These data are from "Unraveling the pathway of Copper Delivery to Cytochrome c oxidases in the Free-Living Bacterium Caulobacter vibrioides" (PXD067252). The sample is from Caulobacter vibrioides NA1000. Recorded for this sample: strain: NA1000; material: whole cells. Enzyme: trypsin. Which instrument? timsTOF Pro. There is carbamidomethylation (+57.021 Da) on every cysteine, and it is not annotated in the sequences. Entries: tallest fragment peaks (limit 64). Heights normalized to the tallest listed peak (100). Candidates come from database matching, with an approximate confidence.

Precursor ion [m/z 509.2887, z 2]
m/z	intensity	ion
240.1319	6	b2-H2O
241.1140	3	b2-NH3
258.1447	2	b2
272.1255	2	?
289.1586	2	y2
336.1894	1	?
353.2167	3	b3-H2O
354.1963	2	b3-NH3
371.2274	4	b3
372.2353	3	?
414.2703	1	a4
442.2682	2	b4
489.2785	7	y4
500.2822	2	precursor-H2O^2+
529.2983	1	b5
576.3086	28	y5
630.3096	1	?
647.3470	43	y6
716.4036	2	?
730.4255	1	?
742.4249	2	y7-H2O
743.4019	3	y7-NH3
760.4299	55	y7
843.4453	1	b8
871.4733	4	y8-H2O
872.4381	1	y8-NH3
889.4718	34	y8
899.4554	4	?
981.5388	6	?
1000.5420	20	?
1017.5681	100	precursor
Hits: {"KELASTVNR": "99%"}
PTMs: none
Elemental formula: C42H76N14O15
Mass error: +1.4 ppm
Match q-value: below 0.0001
Protein's organism: Caulobacter vibrioides
Residues whose order the peaks leave open: T6-V7